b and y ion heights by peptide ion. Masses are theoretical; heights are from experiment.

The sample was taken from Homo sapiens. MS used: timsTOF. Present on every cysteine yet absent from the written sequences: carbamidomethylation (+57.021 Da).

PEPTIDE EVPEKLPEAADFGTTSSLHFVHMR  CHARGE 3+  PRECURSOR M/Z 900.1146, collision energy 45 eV
• [443.218, 1000] [y3+]
• [557.285, 651] [y9++]
• [689.355, 558] [y5+]
• [696.393, 667] [b6+]
• [793.391, 768] [b15++]
• [826.414, 395] [y6+]
• [880.423, 488] [b17++]
• [888.928, 488] [y16++]
• [939.498, 349] [y7+]
• [1001.976, 372] [y18++]
• [1026.530, 636] [y8+]
• [1058.518, 411] [y19++]
• [1113.562, 582] [y9+]
• [1235.613, 527] [y22++]

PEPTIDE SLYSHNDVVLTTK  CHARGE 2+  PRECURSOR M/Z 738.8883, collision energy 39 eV
• [349.208, 936] [y3+]
• [364.187, 357] [b3+]
• [451.219, 486] [b4+]
• [462.292, 414] [y4+]
• [561.361, 414] [y5+]
• [775.456, 400] [y7+]
• [817.348, 471] [b7+]
• [889.499, 221] [y8+]
• [916.416, 1000] [b8+]
• [1015.484, 243] [b9+]
• [1026.558, 450] [y9+]
• [1113.590, 693] [y10+]
• [1276.653, 350] [y11+]

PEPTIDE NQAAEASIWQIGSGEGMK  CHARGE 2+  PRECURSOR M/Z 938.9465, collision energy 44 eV
• [464.217, 685] [y4+]
• [585.263, 394] [b6+]
• [608.271, 315] [y6+]
• [665.292, 543] [y7+]
• [778.376, 260] [y8+]
• [785.379, 779] [b8+]
• [1092.514, 480] [y10+]
• [1363.667, 1000] [y13+]

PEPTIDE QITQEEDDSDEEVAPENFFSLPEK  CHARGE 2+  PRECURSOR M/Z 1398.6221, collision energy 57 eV
• [373.208, 387] [y3+]
• [573.324, 1000] [y5+]
• [600.299, 270] [b5+]
• [729.341, 414] [b6+]
• [844.368, 478] [b7+]
• [867.461, 234] [y7+]
• [959.395, 306] [b8+]
• [1207.599, 81] [y10+]
• [1278.636, 504] [y11+]

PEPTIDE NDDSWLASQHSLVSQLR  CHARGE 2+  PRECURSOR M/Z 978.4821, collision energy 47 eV
• [503.294, 622] [y4+]
• [602.362, 471] [y5+]
• [715.446, 260] [y6+]
• [731.299, 555] [b6+]
• [802.478, 378] [y7+]
• [939.537, 1000] [y8+]
• [1154.628, 563] [y10+]

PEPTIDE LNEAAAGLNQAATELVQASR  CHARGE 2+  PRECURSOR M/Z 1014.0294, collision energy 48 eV
• [228.134, 72] [b2+]
• [333.188, 606] [y3+]
• [357.177, 343] [b3+]
• [428.214, 534] [b4+]
• [461.247, 693] [y4+]
• [499.251, 440] [b5+]
• [560.315, 1000] [y5+]
• [570.288, 458] [b6+]
• [627.310, 718] [b7+]
• [673.399, 94] [y6+]
• [740.394, 386] [b8+]
• [802.442, 354] [y7+]
• [854.437, 184] [b9+]
• [903.489, 383] [y8+]
• [974.527, 361] [y9+]
• [982.495, 112] [b10+]
• [1045.564, 365] [y10+]
• [1053.532, 289] [b11+]
• [1124.569, 235] [b12+]
• [1173.622, 170] [y11+]
• [1287.665, 336] [y12+]
• [1400.749, 123] [y13+]
• [1457.771, 249] [y14+]
• [1528.808, 69] [y15+]
• [1599.845, 105] [y16+]
• [1670.882, 217] [y17+]

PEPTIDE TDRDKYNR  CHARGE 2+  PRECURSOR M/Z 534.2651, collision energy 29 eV
• [452.225, 1000] [y3+]
• [488.210, 988] [b4+]
• [580.320, 988] [y4+]
• [616.305, 470] [b5+]
• [695.347, 699] [y5+]
• [893.411, 675] [b7+]

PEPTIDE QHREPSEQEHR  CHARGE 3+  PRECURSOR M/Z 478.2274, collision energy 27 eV
• [312.178, 524] [y2+]
• [441.220, 1000] [y3+]
• [506.228, 107] [y8++]
• [569.279, 655] [y4+]
• [584.279, 548] [y9++]
• [648.321, 631] [b5+]
• [652.808, 905] [y10++]
• [698.322, 869] [y5+]
• [785.354, 417] [y6+]
• [882.406, 810] [y7+]

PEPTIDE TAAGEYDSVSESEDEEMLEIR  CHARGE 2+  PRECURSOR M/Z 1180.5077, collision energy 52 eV
• [244.129, 500] [b3+]
• [417.246, 1000] [y3+]
• [430.193, 210] [b5+]
• [530.330, 411] [y4+]
• [661.370, 855] [y5+]
• [708.284, 500] [b7+]
• [790.413, 427] [y6+]
• [894.384, 460] [b9+]
• [919.455, 444] [y7+]
• [1034.482, 427] [y8+]
• [1110.459, 411] [b11+]
• [1163.525, 564] [y9+]
• [1250.557, 452] [y10+]
• [1699.645, 73] [b16+]

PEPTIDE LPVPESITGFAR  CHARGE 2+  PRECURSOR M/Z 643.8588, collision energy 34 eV
• [211.144, 169] [b2+]
• [310.213, 274] [b3+]
• [407.265, 87] [b4+]
• [450.246, 102] [y4+]
• [536.308, 28] [b5+]
• [551.294, 281] [y5+]
• [664.378, 242] [y6+]
• [736.424, 79] [b7+]
• [751.410, 188] [y7+]
• [837.472, 42] [b8+]
• [880.452, 277] [y8+]
• [894.493, 79] [b9+]
• [977.505, 1000] [y9+]
• [1041.562, 108] [b10+]
• [1076.573, 353] [y10+]
• [1173.626, 69] [y11+]

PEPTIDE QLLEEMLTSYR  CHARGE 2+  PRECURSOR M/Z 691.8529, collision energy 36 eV
• [242.150, 207] [b2+]
• [355.234, 569] [b3+]
• [484.277, 78] [b4+]
• [526.262, 629] [y4+]
• [613.319, 379] [b5+]
• [639.346, 517] [y5+]
• [744.360, 1000] [b6+]
• [770.387, 689] [y6+]
• [899.429, 293] [y7+]
• [1028.472, 517] [y8+]
• [1141.556, 86] [y9+]

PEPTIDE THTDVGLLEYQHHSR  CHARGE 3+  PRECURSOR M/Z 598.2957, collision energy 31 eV
• [239.114, 874] [b2+]
• [262.151, 667] [y2+]
• [340.162, 613] [b3+]
• [399.210, 567] [y3+]
• [455.188, 469] [b4+]
• [536.269, 829] [y4+]
• [554.257, 99] [b5+]
• [591.804, 739] [y9++]
• [611.278, 856] [b6+]
• [620.315, 514] [y10++]
• [664.327, 469] [y5+]
• [669.849, 928] [y11++]
• [724.362, 99] [b7+]
• [727.363, 721] [y12++]
• [777.887, 1000] [y13++]
• [809.884, 712] [b14++]
• [827.391, 406] [y6+]
• [837.446, 784] [b8+]
• [956.433, 532] [y7+]
• [966.489, 387] [b9+]
• [1069.517, 469] [y8+]
• [1182.601, 504] [y9+]
• [1239.623, 180] [y10+]

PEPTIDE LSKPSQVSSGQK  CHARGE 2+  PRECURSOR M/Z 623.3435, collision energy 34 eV
• [332.193, 571] [y3+]
• [419.225, 455] [y4+]
• [506.257, 1000] [y5+]
• [605.325, 377] [y6+]
• [641.362, 448] [b6+]
• [733.384, 247] [y7+]
• [820.416, 325] [y8+]
• [827.462, 357] [b8+]
• [917.469, 370] [y9+]
• [1045.564, 286] [y10+]